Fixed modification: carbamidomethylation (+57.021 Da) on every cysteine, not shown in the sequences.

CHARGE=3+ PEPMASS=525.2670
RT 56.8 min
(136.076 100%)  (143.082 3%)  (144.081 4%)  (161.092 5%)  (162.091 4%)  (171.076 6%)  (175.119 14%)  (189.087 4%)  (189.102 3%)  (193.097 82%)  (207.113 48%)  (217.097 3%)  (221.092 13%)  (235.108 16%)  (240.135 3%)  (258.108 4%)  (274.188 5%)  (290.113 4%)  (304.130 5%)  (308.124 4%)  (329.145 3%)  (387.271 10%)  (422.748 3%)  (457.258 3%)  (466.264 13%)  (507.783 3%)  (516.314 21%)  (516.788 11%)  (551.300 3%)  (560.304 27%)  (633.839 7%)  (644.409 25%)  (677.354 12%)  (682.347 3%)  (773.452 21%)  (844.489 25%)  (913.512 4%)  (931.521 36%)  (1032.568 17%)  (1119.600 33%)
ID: GYSFSTSAEKEIVR [very high]
Modifications: none
Molecular formula: C69H108N18O24
Calculated mass: 1572.7784 Da
Error: +0.5 ppm
Share of listed intensity explained: 95%
Cleavages seen: 12 of 13
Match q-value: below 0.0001
Organism: Cajanus cajan
Measured neutral mass: 1572.779 Da
Order taken from the database: G1-Y2
Peak identities:
(136.076 100%)[imm. Y]  (143.082 3%)[n/a]  (144.081 4%)[n/a]  (161.092 5%)[ST-CO internal]  (162.091 4%)[n/a]  (171.076 6%)[ST-H2O internal]  (175.119 14%)[y1]  (189.087 4%)[ST internal]  (189.102 3%)[n/a]  (193.097 82%)[a2]  (207.113 48%)[SF-CO internal]  (217.097 3%)[SF-H2O internal]  (221.092 13%)[b2]  (235.108 16%)[SF internal]  (240.135 3%)[n/a]  (258.108 4%)[n/a]  (274.188 5%)[y2]  (290.113 4%)[b3-H2O]  (304.130 5%)[n/a]  (308.124 4%)[b3]  (329.145 3%)[n/a]  (387.271 10%)[y3]  (422.748 3%)[y7(2+)]  (457.258 3%)[y8-H2O(2+)]  (466.264 13%)[y8(2+)]  (507.783 3%)[y9-H2O(2+)]  (516.314 21%)[y4]  (516.788 11%)[y9(2+)]  (551.300 3%)[y10-H2O(2+)]  (560.304 27%)[y10(2+)]  (633.839 7%)[y11(2+)]  (644.409 25%)[y5]  (677.354 12%)[y12(2+)]  (682.347 3%)[n/a]  (773.452 21%)[y6]  (844.489 25%)[y7]  (913.512 4%)[y8-H2O]  (931.521 36%)[y8]  (1032.568 17%)[y9]  (1119.600 33%)[y10]

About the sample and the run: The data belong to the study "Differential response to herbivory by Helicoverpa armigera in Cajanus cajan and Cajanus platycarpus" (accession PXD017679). The material is from Cajanus cajan. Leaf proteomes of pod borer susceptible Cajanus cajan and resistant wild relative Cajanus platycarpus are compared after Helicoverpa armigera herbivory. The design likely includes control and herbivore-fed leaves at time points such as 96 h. Sample details: material: leaf. Protease for the digest: trypsin. Data acquired on Q Exactive HF.